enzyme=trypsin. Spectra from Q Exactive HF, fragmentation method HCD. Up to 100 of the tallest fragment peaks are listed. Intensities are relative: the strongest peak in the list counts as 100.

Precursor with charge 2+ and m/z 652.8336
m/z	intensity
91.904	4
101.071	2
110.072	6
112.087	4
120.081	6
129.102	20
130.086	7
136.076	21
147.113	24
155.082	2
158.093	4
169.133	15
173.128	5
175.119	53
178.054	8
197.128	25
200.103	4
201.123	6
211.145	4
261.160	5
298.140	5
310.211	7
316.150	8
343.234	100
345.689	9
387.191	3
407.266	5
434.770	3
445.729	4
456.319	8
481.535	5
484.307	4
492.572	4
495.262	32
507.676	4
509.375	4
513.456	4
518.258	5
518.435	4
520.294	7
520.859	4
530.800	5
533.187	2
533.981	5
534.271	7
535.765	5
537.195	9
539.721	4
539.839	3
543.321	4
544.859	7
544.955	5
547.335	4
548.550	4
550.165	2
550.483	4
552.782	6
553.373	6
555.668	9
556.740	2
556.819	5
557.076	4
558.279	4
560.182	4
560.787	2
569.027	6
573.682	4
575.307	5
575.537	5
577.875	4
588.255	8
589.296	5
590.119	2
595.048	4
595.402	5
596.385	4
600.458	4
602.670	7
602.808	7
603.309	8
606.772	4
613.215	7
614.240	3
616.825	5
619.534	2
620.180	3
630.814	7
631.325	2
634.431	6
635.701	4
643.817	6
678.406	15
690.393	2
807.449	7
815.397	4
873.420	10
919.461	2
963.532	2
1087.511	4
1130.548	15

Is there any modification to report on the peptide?
No.

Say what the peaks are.
immonium R-NH3 at 112.087; immonium F at 120.081; y1-NH3 at 158.093; a2 at 173.128; y1 at 175.119; b2 at 201.123; b3-H2O at 298.140; b3 at 316.150; y5 2+ at 345.689; y7 2+ at 445.729; y8 2+ at 495.262; y4 at 534.271; y9 2+ at 552.782; y7-NH3 at 873.420; y9-NH3 at 1087.511; b10 at 1130.548

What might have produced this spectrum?
VTDVAERFPDR
Confidence in the match: 99%